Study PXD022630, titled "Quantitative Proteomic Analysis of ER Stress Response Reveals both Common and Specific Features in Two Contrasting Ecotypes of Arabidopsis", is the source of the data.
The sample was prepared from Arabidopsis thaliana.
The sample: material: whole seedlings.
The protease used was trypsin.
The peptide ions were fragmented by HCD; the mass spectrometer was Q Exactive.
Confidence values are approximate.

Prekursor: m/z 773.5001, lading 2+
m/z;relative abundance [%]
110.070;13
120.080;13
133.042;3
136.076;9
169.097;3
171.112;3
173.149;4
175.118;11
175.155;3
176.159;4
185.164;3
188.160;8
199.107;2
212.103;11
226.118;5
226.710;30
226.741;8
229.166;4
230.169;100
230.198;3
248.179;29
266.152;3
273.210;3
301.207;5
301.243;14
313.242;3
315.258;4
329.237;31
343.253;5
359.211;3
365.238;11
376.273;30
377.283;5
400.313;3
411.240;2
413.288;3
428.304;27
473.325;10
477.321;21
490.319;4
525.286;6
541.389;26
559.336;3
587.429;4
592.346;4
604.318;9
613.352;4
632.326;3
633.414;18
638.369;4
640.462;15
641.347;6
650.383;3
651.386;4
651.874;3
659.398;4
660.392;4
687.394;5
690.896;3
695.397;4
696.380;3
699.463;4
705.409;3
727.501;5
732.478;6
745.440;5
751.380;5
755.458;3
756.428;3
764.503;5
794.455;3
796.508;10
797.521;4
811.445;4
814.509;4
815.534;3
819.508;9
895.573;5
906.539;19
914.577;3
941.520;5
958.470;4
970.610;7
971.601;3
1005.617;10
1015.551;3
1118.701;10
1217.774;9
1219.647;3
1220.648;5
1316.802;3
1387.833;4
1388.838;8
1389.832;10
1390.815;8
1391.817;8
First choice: [+229.1629]-VVLVSSVGVTK[+229.1629], probability 99%
Formula: C65[13C]8H130N14[15N]2O19; Share of listed intensity explained: 50%; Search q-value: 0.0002; Observed mass: 1544.986 Da; Residues the ladder does not order: none
Fragment annotation: 230.169 is whole tag; 301.243 is a1; 329.237 is b1; 376.273 is y1; 377.283 is y1 iso1; 400.313 is a2; 428.304 is b2; 477.321 is y2; 541.389 is b3; 633.414 is y4; 640.462 is b4; 727.501 is b5; 732.478 is y5; 764.503 is prec-H2O++; 796.508 is b6-H2O; 797.521 is b6-H2O iso1; 814.509 is b6; 819.508 is y6; 895.573 is b7-H2O; 906.539 is y7; 970.610 is b8; 971.601 is b8 iso1; 1005.617 is y8; 1118.701 is y9; 1217.774 is y10